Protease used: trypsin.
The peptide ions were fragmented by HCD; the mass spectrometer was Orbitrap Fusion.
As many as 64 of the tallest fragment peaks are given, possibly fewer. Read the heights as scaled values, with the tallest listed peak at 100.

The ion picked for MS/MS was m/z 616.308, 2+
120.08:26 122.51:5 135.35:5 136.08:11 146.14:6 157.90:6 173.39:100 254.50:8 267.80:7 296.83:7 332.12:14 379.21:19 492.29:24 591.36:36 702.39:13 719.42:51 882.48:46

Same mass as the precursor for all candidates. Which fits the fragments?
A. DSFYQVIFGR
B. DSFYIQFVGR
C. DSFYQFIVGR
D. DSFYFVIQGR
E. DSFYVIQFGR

Pick A, DSFYQVIFGR.

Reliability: 99%
Labelled peaks: 379.21 y3 | 492.29 y4 | 591.36 y5 | 719.42 y6 | 882.48 y7 | 702.39 y6-17 | 332.12 b3-18 | 120.08 imm F | 136.08 imm Y